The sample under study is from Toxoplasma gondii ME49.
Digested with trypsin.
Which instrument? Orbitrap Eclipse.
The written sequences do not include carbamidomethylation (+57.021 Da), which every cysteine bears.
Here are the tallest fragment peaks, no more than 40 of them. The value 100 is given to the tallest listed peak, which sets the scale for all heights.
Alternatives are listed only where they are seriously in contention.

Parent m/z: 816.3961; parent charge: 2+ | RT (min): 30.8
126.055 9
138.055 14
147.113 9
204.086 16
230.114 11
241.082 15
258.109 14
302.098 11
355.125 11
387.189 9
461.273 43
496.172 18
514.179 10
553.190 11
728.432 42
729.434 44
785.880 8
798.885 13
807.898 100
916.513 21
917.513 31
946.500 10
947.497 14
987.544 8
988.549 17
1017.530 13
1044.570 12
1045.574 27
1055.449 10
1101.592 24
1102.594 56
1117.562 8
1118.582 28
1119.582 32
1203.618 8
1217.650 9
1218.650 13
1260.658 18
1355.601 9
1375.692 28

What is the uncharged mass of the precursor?
Computed: 1630.778 Da. Method: (m/z − 1.00728) × 2.

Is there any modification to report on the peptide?
Modifications to report: none.

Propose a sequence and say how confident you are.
{"QEDGTGGATSPAVSNLK": "very strong, 99%"}

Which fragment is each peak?
461.273,y(4)
728.432,y(7)
1101.592,y(12)
916.513,y(9)
241.082,b(2)-NH3
258.109,b(2)
1044.570,y(11)
302.098,int EDG
230.114,a(2)
355.125,b(3)-H2O
514.179,b(5)-NH3
147.113,y(1)
987.544,y(10)

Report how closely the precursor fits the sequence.
The computed m/z is 816.3972; the error is therefore -1.3 ppm.